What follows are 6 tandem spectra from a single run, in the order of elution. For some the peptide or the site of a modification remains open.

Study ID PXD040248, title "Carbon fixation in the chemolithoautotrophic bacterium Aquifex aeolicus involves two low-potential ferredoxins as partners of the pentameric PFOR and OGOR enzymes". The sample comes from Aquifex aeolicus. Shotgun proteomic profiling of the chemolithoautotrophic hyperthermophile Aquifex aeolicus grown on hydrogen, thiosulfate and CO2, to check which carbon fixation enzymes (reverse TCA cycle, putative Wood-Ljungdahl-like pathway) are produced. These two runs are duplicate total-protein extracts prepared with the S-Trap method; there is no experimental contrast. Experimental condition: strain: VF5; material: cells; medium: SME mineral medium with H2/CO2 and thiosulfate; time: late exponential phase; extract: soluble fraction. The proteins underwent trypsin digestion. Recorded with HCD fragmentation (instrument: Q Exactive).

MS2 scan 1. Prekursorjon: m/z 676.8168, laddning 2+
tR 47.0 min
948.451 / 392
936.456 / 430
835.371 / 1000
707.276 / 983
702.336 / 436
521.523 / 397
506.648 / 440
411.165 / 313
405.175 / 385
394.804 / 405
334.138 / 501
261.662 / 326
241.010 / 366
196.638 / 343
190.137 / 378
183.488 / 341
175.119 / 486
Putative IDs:
  GFEALKE[Methyl]DC[Carbamidomethyl]NR [about even, 45%]
  GFEALKED[Methyl]C[Carbamidomethyl]NR [about even, 40%]
The fragments leave the site open.
From protein: Thiamine-binding protein domain-containing protein (aq_2067, O67847)
Marked peaks for the leading candidate: 175.119 = y1, 334.138 = b3, 405.175 = b4, 707.276 = y5, 835.371 = y6, 948.451 = y7

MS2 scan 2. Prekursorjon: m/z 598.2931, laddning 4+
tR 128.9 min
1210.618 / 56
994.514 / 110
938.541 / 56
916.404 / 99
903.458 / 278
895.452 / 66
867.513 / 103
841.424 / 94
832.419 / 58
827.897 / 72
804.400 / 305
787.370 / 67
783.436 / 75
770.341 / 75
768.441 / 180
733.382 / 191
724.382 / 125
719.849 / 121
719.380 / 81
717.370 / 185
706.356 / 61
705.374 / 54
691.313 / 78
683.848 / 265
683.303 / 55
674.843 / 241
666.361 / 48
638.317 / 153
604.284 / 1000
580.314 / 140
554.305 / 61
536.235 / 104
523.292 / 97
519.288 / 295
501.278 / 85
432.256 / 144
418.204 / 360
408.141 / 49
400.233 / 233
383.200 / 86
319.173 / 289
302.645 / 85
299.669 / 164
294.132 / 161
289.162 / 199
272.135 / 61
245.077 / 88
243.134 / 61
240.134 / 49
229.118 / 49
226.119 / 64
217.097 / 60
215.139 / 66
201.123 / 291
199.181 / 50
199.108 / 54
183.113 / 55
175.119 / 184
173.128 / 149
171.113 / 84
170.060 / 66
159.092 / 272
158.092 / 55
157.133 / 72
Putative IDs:
  KQSTMDLVKEDYFSIWENR with an M+1 precursor [almost certain, 99%]
PTMs: none
Cleavages seen: 10 of 18
From protein: Uncharacterized protein (aq_644, O66885)
Marked peaks: 158.092 = y1-17, 159.092 = W immonium, 173.128 = internal SI-28, 175.119 = y1, 183.113 = internal SI-18, 201.123 = internal SI, 229.118 = internal DL, 240.134 = b2-17, 245.077 = internal ED, 272.135 = y2-17, 289.162 = y2, 294.132 = y4-17^2, 302.645 = y4^2, 408.141 = internal EDY, 418.204 = y3, 536.235 = internal KEDY, 604.284 = y4, 638.317 = b11^2, 691.313 = b6, 717.370 = y5, 719.849 = b12^2, 787.370 = b7-17, 804.400 = b7, 827.897 = b14-18^2, 841.424 = y13-17^2, 903.458 = b8

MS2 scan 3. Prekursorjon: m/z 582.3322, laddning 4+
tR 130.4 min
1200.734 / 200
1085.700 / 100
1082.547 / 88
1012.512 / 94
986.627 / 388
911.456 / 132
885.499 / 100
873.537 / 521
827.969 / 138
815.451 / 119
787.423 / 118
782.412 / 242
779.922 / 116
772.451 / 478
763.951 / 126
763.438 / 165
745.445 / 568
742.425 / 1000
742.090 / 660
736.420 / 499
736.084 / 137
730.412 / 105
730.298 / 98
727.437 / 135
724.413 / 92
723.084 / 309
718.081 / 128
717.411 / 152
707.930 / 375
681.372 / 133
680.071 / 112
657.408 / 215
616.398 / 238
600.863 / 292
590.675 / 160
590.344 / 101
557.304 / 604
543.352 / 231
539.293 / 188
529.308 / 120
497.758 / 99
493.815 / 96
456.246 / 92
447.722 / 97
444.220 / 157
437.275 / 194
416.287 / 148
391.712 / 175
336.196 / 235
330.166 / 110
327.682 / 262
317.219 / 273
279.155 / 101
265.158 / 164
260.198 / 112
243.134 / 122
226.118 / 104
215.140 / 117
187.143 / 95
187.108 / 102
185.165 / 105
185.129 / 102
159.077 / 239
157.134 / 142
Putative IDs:
  TGERLPQETLDVLKESIVGIK with an M+1 precursor [almost certain, 99%]
PTMs: none
Cleavages seen: 18 of 20
From protein: Isocitrate dehydrogenase [NADP] (icd, O67480)
Marked peaks: 159.077 = b2, 187.143 = internal TL-28, 215.140 = internal TL, 226.118 = internal PQ, 260.198 = y2, 279.155 = b5^2, 317.219 = y3, 327.682 = b6^2, 330.166 = internal TLD, 391.712 = b7^2, 416.287 = y4, 437.275 = y8^2, 444.220 = b4, 447.722 = b8-17^2, 493.815 = y9^2, 497.758 = b9-18^2, 529.308 = a5, 539.293 = b5-18, 543.352 = y10^2, 557.304 = b5, 590.344 = y16^3, 590.675 = y16^3 13C, 600.863 = y11^2, 616.398 = y6, 657.408 = y12^2, 680.071 = y18^3, 707.930 = y13^2, 723.084 = y19^3, 727.437 = y7-18, 742.090 = y20^3, 742.425 = y20^3 13C, 745.445 = y7, 763.438 = y14-18^2, 772.451 = y14^2, 782.412 = b7, 827.969 = y15-17^2, 873.537 = y8, 911.456 = b8, 986.627 = y9, 1012.512 = b9, 1085.700 = y10, 1200.734 = y11

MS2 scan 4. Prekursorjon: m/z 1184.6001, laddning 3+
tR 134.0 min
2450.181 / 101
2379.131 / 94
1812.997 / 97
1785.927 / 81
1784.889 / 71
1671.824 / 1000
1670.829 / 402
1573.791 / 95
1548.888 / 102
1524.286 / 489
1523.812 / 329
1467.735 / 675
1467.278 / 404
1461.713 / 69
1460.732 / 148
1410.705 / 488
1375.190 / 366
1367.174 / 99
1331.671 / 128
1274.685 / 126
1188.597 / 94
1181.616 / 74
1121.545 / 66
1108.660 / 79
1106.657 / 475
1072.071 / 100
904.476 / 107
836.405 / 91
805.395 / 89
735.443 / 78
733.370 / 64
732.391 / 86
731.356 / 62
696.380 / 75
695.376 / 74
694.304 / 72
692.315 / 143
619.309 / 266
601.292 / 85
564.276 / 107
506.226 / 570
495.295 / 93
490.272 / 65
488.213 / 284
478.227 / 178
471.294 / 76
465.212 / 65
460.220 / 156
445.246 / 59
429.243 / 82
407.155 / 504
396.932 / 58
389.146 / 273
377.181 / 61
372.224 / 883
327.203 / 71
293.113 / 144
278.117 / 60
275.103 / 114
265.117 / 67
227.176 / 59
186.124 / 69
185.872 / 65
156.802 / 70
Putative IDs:
  EYNVIIASDNAYSE[Carbamidomethyl]IYTGQEKPPSILQVPGAK [less likely, 25%]
  EYNVIIASD[Carbamidomethyl]NAYSEIYTGQEKPPSILQVPGAK [less likely, 5%]
  another sequence or form [more likely than not, 70%]
The fragments leave the site open.
Marked peaks for the leading candidate: 227.176 = internal II, 265.117 = a2, 275.103 = b2-18, 293.113 = b2, 327.203 = internal NVI, 372.224 = y4, 377.181 = internal YNV, 389.146 = b3-18, 407.155 = b3, 471.294 = y5, 478.227 = a4, 488.213 = b4-18, 506.226 = b4, 601.292 = b5-18, 619.309 = b5, 732.391 = b6, 1106.657 = y11, 1181.616 = y21^2, 1331.671 = y24^2, 1375.190 = y25^2, 1410.705 = y26^2, 1548.888 = y15, 1812.997 = y17

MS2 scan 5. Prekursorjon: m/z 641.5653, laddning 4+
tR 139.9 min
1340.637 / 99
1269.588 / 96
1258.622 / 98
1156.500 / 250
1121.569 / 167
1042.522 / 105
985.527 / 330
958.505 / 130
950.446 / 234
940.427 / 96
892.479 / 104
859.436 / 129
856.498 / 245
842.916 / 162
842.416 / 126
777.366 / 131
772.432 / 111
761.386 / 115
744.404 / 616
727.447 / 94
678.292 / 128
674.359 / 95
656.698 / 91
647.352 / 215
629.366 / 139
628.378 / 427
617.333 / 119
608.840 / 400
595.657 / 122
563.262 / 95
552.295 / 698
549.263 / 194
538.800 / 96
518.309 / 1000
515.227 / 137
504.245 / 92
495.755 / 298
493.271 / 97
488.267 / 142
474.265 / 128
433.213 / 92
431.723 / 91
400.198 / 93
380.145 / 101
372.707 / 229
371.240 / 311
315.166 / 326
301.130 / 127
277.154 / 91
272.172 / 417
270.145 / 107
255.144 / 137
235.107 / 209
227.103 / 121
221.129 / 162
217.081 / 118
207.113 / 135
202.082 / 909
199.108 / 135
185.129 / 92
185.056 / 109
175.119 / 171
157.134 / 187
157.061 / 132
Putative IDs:
  SNIYAISEYVYHYVDPEFVPR with an M+2 precursor [almost certain, 99%]
PTMs: none
Cleavages seen: 15 of 20
From protein: Aconitate hydratase A (aco, O67656)
Marked peaks: 157.134 = internal AI-28, 175.119 = y1, 185.056 = b2-17, 185.129 = internal AI, 199.108 = internal PE-28, 202.082 = b2, 207.113 = internal YA-28, 217.081 = internal SE, 227.103 = internal PE, 235.107 = internal YA, 255.144 = y2-17, 272.172 = y2, 277.154 = internal IY, 301.130 = internal YH, 315.166 = b3, 371.240 = y3, 372.707 = y6^2, 380.145 = internal SEY, 400.198 = internal VYH, 515.227 = internal HYVD, 518.309 = y4, 549.263 = b5, 563.262 = internal YVYH, 647.352 = y5, 744.404 = y6, 842.416 = y13^2, 842.916 = y13^2 13C, 859.436 = y7, 950.446 = y15^2, 958.505 = y8, 1121.569 = y9, 1258.622 = y10

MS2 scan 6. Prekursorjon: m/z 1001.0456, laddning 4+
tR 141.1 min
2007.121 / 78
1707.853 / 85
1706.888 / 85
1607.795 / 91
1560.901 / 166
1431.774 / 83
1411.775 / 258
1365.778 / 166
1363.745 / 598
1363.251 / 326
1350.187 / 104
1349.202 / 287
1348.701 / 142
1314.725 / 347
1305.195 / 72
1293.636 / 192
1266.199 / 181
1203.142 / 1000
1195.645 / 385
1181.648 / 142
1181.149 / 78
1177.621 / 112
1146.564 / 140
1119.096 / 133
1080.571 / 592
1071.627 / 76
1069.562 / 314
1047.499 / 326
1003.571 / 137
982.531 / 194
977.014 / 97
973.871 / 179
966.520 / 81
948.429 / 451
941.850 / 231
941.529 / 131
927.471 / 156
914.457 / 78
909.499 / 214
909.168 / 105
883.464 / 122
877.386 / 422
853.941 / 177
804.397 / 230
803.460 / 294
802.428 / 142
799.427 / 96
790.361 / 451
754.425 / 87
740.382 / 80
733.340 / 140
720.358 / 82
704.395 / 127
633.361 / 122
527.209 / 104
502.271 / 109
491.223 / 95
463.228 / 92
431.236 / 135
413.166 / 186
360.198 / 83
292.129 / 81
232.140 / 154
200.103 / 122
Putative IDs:
  KEYLVAVYGGPPPPPEAVEPGYKPVPVYEILINYIK with an M+2 precursor [highly likely, 90%]
PTMs: none
Cleavages seen: 12 of 35
From protein: Sulfur oxidation protein SoxB (soxB, O67671)
Marked peaks: 633.361 = b5, 704.395 = b6, 803.460 = b7, 883.464 = b17^2, 909.168 = y24^3, 909.499 = y24^3 13C, 941.529 = y25^3, 966.520 = b8, 973.871 = y26^3, 1003.571 = y17^2, 1080.571 = b10, 1177.621 = b11, 1266.199 = y22^2, 1314.725 = y23^2, 1363.251 = y24^2, 1363.745 = y24^2 13C, 1411.775 = y25^2, 1560.901 = y13